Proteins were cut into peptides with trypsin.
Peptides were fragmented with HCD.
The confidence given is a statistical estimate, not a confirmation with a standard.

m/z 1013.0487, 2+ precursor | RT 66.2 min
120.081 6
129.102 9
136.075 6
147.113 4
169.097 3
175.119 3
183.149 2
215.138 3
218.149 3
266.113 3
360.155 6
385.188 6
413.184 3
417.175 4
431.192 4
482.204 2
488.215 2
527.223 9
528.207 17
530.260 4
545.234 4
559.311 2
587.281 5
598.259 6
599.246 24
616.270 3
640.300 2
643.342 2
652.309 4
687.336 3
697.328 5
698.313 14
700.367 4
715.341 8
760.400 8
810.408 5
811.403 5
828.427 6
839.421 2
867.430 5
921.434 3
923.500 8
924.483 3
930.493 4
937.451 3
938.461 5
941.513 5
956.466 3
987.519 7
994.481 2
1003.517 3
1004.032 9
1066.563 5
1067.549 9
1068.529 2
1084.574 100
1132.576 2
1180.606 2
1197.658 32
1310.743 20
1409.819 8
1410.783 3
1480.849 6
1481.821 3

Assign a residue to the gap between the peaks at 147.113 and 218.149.
It works out to 71.036, which fits alanine (A) (residue mass 71.037).

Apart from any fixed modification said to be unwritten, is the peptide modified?
The answer is no.

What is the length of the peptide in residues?
Residues: 21.

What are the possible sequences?
QGPFDAVILPGGLGGSNNLAK
Chance of being right: 90%
Competing matches: none found

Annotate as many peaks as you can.
imm F = 120.081; y1-H2O = 129.102; y1 = 147.113; y2 = 218.149; b3-NH3 = 266.113; PFD internal = 360.155; b4-NH3 = 413.184; GPFD internal = 417.175; PFDA internal = 431.192; b5-H2O = 527.223; b5-NH3 = 528.207; PFDAV internal = 530.260; b5 = 545.234; y5 = 559.311; b6-H2O = 598.259; b6-NH3 = 599.246; b6 = 616.270; PFDAVI internal = 643.342; b7-H2O = 697.328; b7-NH3 = 698.313; b7 = 715.341; y8 = 760.400; b8-H2O = 810.408; b8-NH3 = 811.403; b8 = 828.427; b9-H2O = 923.500; b9-NH3 = 924.483; y10 = 930.493; b9 = 941.513; y11 = 987.519; precursor-H2O^2 = 1004.032; y12-H2O = 1066.563; y12-NH3 = 1067.549; y12 = 1084.574; y13 = 1197.658; y14 = 1310.743; y15 = 1409.819; y16 = 1480.849

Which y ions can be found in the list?
y1, y2, y5, y8, y10, y11, y12, y13, y14, y15 and y16.

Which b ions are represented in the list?
b5, b6, b7, b8 and b9.

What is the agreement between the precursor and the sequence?
Since the calculated m/z is 1013.0418, the error works out to +6.8 ppm.